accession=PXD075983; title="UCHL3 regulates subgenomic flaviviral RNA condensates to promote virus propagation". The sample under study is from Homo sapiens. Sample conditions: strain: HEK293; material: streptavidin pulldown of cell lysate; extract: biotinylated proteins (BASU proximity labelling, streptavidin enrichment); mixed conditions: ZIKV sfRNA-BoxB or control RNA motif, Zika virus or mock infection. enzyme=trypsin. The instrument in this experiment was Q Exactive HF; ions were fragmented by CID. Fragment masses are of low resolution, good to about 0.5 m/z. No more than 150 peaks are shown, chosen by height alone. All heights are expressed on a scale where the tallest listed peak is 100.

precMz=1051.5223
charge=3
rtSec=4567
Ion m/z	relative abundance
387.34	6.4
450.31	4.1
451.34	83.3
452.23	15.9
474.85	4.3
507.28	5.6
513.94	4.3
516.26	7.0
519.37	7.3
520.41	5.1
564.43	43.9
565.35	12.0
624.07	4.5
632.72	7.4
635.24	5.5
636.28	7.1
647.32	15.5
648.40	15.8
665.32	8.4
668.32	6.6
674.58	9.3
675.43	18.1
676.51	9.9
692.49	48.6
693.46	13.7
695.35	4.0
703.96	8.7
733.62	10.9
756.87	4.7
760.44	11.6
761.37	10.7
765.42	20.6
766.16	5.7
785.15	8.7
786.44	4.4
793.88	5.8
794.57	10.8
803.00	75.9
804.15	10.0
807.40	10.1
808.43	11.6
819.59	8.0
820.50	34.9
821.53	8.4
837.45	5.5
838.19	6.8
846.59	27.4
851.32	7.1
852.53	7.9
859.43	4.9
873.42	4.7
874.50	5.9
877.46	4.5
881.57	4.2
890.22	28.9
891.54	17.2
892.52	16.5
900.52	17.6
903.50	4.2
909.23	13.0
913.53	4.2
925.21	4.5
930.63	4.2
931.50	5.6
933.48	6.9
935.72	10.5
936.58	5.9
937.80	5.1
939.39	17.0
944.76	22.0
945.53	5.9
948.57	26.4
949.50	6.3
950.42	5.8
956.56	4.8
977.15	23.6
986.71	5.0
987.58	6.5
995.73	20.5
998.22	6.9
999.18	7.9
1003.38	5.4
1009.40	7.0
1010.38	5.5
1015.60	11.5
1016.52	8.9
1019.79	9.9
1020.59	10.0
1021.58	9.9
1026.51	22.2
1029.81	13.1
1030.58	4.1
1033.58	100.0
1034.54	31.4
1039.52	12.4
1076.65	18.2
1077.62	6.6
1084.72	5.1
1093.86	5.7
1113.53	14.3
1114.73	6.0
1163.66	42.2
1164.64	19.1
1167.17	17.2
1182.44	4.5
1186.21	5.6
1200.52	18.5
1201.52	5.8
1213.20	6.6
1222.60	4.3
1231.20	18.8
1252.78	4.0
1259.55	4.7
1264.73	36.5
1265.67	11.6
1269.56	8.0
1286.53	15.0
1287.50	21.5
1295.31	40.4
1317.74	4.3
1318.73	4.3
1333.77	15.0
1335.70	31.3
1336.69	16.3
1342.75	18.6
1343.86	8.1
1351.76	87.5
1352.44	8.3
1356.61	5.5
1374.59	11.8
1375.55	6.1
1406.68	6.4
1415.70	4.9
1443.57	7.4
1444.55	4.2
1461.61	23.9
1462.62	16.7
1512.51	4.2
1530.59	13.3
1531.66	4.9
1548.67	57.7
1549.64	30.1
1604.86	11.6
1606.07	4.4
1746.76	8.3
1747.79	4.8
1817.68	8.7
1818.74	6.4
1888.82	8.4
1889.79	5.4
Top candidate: (tmtpro)-MAEESSSSSSSSSPTAATSQQQQLK(tmtpro), 99%
PTMs: a TMTpro tag on the N-terminus and a TMTpro tag on K25
Molecular formula: C115[13C]14H216N32[15N]4O52S
Cleavages seen: 22 of 24
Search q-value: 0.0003
Organism: Homo sapiens
Neutral mass: 3151.545 Da
Order not shown by the fragments: M1-A2, P14-T15
Fragment annotation:
451.34  y1
564.43  y2
692.49  y3
820.50  y4
948.57  y5
1076.65  y6
1163.66  y7
1264.73  y8
1335.70  y9
703.96  y10(2+)
1604.86  y12
803.00  y12(2+)
846.59  y13(2+)
890.22  y14(2+)
933.48  y15(2+)
977.15  y16(2+)
1020.59  y17(2+)
507.28  b2
636.28  b3
765.42  b4
852.53  b5
939.39  b6
1026.51  b7
1113.53  b8
1200.52  b9
1287.50  b10
1374.59  b11
1461.61  b12
1548.67  b13
1746.76  b15
1817.68  b16
1888.82  b17
995.73  b18(2+)
1167.17  b21(2+)
1231.20  b22(2+)
1295.31  b23(2+)
1351.76  b24(2+)
675.43  y3-NH3
1317.74  y9-H2O
1269.56  b10-H2O
1356.61  b11-H2O
1443.57  b12-H2O
900.52  b16-H2O(2+)
1342.75  b24-H2O(2+)
452.23  y1 iso1
565.35  y2 iso1
676.51  y3-NH3 iso1
693.46  y3 iso1
821.53  y4 iso1
949.50  y5 iso1
1077.62  y6 iso1
1114.73  b8 iso1
1164.64  y7 iso1
1201.52  b9 iso1
1265.67  y8 iso1
1336.69  y9 iso1
1375.55  b11 iso1
1444.55  b12-H2O iso1
1462.62  b12 iso1
1549.64  b13 iso1
1747.79  b15 iso1
1818.74  b16 iso1
1889.79  b17 iso1